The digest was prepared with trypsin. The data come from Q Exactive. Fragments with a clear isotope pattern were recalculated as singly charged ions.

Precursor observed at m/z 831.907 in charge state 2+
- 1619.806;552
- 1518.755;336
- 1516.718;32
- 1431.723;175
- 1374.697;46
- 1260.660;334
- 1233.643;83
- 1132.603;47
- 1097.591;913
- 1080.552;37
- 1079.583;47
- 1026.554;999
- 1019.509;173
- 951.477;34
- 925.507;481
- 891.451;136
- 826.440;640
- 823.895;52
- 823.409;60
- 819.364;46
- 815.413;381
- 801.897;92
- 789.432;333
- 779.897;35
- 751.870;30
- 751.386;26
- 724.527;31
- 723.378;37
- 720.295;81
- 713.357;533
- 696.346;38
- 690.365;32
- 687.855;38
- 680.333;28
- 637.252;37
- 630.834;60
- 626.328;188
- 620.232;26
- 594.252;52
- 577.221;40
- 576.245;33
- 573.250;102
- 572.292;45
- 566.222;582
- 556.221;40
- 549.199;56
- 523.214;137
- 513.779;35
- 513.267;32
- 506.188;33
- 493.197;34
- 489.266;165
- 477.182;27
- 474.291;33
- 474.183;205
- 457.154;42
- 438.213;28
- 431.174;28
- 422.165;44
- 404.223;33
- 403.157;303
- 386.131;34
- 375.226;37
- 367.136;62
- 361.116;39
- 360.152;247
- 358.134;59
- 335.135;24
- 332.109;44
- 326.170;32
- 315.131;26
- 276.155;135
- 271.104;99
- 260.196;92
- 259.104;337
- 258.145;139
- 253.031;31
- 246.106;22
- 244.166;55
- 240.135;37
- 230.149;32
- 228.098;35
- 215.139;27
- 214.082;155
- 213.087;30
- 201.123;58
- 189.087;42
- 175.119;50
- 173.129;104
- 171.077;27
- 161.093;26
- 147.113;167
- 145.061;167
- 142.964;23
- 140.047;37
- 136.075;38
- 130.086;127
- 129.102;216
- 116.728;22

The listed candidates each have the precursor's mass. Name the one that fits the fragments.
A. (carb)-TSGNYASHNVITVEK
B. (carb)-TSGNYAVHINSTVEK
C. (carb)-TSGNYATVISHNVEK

C: (carb)-TSGNYATVISHNVEK. How many b and y ions match? 18 for A, 17 for B and 22 for C.

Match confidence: fairly high
Peak annotations:
y1-18	129.102
y1-17	130.086
immonium Y	136.075
b1	145.061
y1	147.113
internal TV-28	173.129
internal TV	201.123
b2-18	214.082
y2-18	258.145
internal SGN	259.104
b3-18	271.104
y2	276.155
internal GNY	335.135
y3	375.226
b4-17	386.131
b4	403.157
internal SGNY	422.165
y4	489.266
y9^2	513.779
b5-17	549.199
b5	566.222
b6-17	620.232
y5	626.328
y11^2	630.834
b6	637.252
y12^2	687.855
y6	713.357
b7-18	720.295
b8-18	819.364
y7	826.440
y8	925.507
y9	1026.554
y10-18	1079.583
y10	1097.591
y11	1260.660
y12	1374.697
y13	1431.723
b14	1516.718
y14	1518.755